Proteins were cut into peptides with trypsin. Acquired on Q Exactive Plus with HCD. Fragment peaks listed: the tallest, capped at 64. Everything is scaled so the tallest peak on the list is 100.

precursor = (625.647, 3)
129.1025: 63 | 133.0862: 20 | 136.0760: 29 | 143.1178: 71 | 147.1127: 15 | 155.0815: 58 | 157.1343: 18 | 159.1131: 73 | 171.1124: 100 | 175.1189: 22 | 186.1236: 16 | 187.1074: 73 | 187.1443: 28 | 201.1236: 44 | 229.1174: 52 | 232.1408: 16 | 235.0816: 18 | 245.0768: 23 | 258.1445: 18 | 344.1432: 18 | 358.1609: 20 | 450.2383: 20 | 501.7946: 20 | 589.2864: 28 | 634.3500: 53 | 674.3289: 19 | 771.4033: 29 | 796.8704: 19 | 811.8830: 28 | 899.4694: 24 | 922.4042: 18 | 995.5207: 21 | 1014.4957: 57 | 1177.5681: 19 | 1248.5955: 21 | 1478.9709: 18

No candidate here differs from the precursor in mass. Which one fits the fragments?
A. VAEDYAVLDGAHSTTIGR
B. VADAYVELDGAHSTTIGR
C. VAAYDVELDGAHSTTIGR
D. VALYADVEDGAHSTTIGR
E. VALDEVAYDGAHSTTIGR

E, which is VALDEVAYDGAHSTTIGR. Matched b and y ions: 8 for A, 8 for B, 8 for C, 8 for D and 12 for E.

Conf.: confident
Labelled peaks: 136.0760 = imm(Y), 143.1178 = a2, 171.1124 = b2, 175.1189 = y1, 201.1236 = internal LD-28, 229.1174 = internal LD, 232.1408 = y2, 245.0768 = internal DE, 344.1432 = internal DEV, 358.1609 = internal LDE, 450.2383 = y9(2+), 589.2864 = y11(2+), 634.3500 = y6, 674.3289 = y13(2+), 771.4033 = y7, 899.4694 = y9, 1014.4957 = y10, 1177.5681 = y11, 1248.5955 = y12